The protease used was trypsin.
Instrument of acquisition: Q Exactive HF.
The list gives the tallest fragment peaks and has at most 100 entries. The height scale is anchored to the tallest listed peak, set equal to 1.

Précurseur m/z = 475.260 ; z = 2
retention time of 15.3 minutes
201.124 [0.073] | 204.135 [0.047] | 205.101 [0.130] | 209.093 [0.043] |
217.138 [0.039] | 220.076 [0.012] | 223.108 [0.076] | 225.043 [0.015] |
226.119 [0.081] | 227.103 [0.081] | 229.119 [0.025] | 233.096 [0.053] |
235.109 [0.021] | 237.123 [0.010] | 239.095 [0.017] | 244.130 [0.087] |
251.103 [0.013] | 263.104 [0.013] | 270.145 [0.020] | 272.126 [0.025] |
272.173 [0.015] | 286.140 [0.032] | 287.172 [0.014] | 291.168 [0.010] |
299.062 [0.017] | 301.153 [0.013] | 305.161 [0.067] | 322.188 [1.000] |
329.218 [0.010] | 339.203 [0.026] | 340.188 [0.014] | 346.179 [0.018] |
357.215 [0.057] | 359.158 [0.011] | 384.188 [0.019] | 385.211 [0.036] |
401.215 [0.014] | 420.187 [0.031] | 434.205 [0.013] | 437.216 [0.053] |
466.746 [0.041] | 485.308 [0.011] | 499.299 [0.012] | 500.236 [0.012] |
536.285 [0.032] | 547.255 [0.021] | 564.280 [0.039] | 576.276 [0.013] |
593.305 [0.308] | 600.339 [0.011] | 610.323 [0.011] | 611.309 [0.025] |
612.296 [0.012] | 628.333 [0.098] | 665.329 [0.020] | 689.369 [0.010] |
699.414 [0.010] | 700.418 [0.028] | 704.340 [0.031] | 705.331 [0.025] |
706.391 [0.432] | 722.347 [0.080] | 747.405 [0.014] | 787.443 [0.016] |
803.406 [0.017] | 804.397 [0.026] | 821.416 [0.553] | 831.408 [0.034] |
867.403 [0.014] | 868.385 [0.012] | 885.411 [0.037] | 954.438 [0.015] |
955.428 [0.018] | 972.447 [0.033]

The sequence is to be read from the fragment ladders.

Charge 2+ and m/z 475.260 put the neutral mass of the precursor at 948.505 Da.

y ladder (C-terminus first), start = water + proton (19.018):
y2 322.188: +303.170 = a gap (could be F + R, in either order)
y3 437.216: +115.028 = D
y4 536.285: +99.069 = V
y5 593.305: +57.020 = G
y6 706.391: +113.086 = L/I
y7 821.416: +115.025 = D
MH+ exceeds the last y ion by 128.10, corresponding to K

b ladder, read from the N-terminal end, beginning with a proton (1.007):
b2 244.130: +243.123 = a gap (could be D + K, or R + S, in either order)
b3 357.215: +113.085 = L/I
b(n) 628.333: +271.118 = a gap (could be D + R, in either order)
From the final b ion to the full peptide (MH+, water subtracted): 303.17 = a gap (could be F + R, in either order)

Partial sequence: KDLGVD[303.170]. I and L are not distinguished.

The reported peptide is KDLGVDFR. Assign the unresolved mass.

The gap of 303.170 is FR, calculated 303.170.
The peptide's calculated mass is 948.503 Da.

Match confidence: high, 99%
Assigned peaks: 201.12 (internal-DL-CO) | 226.12 (b2-H2O) | 227.10 (b2-NH3) | 229.12 (internal-DL) | 235.11 (internal-DF-CO) | 244.13 (b2) | 263.10 (internal-DF) | 272.13 (internal-GVD) | 286.14 (internal-DLG) | 305.16 (y2-NH3) | 322.19 (y2) | 329.22 (a3) | 339.20 (b3-H2O) | 340.19 (b3-NH3) | 357.22 (b3) | 385.21 (internal-DLGV) | 420.19 (y3-NH3) | 437.22 (y3) | 466.75 (parent-NH3^2) | 536.29 (y4) | 576.28 (y5-NH3) | 593.31 (y5) | 600.34 (a6) | 610.32 (b6-H2O) | 611.31 (b6-NH3) | 628.33 (b6) | 689.37 (y6-NH3) | 706.39 (y6) | 803.41 (y7-H2O) | 804.40 (y7-NH3) | 821.42 (y7)